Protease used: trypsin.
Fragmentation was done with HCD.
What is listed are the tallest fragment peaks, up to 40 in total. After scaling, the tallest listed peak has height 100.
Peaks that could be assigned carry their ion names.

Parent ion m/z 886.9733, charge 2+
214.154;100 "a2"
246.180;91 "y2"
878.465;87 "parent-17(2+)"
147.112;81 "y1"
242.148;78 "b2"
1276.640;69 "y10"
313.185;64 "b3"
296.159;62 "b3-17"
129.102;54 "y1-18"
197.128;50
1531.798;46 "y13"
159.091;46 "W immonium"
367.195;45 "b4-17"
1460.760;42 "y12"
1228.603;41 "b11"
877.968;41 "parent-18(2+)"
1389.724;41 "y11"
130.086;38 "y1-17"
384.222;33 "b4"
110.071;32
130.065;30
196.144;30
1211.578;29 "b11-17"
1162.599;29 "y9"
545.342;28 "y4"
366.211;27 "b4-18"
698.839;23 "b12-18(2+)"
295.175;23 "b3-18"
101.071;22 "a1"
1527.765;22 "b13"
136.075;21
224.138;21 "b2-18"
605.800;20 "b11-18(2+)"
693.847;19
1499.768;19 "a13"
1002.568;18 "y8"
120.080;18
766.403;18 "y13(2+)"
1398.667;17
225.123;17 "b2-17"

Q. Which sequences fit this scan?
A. QLAALNC[+57.0215]SVRDWIVK, probability 99%

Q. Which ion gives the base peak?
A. The peak at m/z 214.154 is the ion a2, which here means the first 2 residues (QL), charge 1+, minus CO.

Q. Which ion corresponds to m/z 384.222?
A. The signal at m/z 384.222 corresponds to b4, namely the first 4 residues (QLAA), charge 1+.

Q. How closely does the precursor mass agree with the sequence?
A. Theory gives m/z 886.9774; the error is then -4.7 ppm.